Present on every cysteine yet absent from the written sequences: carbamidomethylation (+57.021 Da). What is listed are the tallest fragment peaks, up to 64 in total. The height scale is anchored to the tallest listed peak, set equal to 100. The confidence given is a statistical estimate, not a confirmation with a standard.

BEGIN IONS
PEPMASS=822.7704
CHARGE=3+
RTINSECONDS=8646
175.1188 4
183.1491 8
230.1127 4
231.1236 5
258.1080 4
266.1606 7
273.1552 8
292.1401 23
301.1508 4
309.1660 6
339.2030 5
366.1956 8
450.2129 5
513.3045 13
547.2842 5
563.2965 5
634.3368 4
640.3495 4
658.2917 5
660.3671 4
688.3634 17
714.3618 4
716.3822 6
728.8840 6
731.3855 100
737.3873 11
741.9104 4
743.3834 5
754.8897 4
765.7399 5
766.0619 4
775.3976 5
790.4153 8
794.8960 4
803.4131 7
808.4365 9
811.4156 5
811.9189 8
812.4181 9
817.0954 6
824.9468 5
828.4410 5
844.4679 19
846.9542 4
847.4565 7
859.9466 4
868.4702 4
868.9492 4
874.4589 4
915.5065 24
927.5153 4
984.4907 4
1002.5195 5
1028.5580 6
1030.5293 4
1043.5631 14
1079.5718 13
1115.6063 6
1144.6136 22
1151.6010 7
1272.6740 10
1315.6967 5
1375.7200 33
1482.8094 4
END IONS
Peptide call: [Carbamyl]-KHGYEKPTPIQTQAIPAIMSGR
Chance of being right: 99%
Close rivals: none in contention
Modifications: carbamylation on the N-terminus
Elemental formula: C108H176N32O32S
Monoisotopic mass: 2465.2849 Da
Mass error: +1.8 ppm
Share of listed intensity explained: 56%
Protein: Probable ATP-dependent RNA helicase DDX46 (DDX46, Q7L014)
Protein's organism: Homo sapiens
Fragment assignments:
y1+	175.1188
int. QT	230.1127
b2-NH3+	292.1401
int. TQA	301.1508
b2+	309.1660
int. PIQ	339.2030
y4+	450.2129
y5+	563.2965
y6+	634.3368
b5+	658.2917
y7-NH3+	714.3618
y7+	731.3855
y14++	741.9104
y21+++	765.7399
b14-NH3++	803.4131
b14++	811.9189
b14++ M+1	812.4181
p-NH3+++	817.0954
y8+	844.4679
b15-NH3++	859.9466
y9+	915.5065
b8+	984.4907
y10+	1043.5631
y20++	1079.5718
y11+	1144.6136
y12+	1272.6740
y14+	1482.8094

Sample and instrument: Derived from Homo sapiens. Sample conditions: strain: LoVo. Proteolysis was carried out with trypsin. Fragmented by HCD.